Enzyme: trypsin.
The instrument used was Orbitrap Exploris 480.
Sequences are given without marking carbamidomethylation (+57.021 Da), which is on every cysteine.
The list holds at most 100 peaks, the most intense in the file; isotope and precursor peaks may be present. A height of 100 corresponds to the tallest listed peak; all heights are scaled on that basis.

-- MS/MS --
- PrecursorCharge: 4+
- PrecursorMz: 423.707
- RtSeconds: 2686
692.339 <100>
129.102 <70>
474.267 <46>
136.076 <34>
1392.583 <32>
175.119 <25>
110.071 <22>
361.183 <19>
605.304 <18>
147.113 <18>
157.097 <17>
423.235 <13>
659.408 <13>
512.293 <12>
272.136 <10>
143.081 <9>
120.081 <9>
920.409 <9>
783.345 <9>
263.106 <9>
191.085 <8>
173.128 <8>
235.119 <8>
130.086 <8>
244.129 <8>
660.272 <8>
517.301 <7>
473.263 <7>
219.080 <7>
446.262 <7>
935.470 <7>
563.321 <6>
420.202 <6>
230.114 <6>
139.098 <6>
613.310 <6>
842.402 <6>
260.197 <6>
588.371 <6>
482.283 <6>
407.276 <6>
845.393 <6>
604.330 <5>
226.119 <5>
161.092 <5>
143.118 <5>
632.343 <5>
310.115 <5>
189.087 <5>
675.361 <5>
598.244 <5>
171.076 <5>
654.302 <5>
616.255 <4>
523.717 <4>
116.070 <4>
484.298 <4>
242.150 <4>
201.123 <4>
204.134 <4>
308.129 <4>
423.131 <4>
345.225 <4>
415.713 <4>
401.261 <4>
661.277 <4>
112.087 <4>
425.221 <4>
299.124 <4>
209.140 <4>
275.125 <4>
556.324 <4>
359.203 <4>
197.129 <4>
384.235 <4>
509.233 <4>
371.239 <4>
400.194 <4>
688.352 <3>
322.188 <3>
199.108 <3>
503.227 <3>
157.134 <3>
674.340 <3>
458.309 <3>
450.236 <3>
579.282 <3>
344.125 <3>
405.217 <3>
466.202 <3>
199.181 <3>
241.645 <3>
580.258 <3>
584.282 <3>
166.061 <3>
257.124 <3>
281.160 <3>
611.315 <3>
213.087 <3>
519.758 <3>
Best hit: RINQYPHEFSGGMR, secure
PTMs: none
Matched intensity: 18%
Precursor neutral mass: 1690.799 Da
Fragment assignments: 110.071 H immonium, 112.087 R-NH3 immonium, 120.081 F immonium, 136.076 Y immonium, 175.119 y1, 384.235 b3, 420.202 y4, 484.298 a4, 509.233 y9(2+), 512.293 b4, 519.758 b8(2+), 654.302 y6, 675.361 b5, 783.345 y7, 920.409 y8